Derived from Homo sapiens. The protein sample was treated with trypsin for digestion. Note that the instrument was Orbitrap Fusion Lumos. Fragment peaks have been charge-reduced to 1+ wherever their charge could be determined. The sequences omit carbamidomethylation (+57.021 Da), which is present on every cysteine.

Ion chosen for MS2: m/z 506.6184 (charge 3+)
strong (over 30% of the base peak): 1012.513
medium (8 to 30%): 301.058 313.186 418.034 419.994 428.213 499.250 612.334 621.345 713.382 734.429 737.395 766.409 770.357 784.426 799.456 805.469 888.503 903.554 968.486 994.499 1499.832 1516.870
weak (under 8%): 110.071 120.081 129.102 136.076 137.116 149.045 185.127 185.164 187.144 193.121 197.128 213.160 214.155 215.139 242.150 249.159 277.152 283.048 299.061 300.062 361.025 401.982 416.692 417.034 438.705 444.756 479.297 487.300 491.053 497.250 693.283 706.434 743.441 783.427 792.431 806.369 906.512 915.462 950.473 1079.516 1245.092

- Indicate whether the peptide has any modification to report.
  Yes, this peptide carries a heavy SILAC label on K1 and a heavy SILAC label on R13.

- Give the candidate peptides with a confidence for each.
  K(+8)QLQDIATLADQR(+10)
Assignment confidence: 99%

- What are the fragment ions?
  185.127 -> y1 | 313.186 -> y2 | 428.213 -> y3 | 499.250 -> y4 | 612.334 -> y5 | 713.382 -> y6 | 784.426 -> y7 | 621.345 -> b5 | 734.429 -> b6 | 805.469 -> b7 | 906.512 -> b8 | 766.409 -> y7-H2O | 888.503 -> b8-H2O | 444.756 -> b8-H2O++ | 706.434 -> a6 | 187.144 -> TL-CO internal | 197.128 -> TL-H2O internal | 214.155 -> QL-CO internal | 215.139 -> TL internal | 242.150 -> QL internal

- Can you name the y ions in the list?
  y1, y2, y3, y4, y5, y6 and y7.

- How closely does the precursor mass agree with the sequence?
  m/z calculated: 506.6182. Resulting error: +0.4 ppm.

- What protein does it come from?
  Importin-7 (IPO7, O95373), residues 990 to 1002.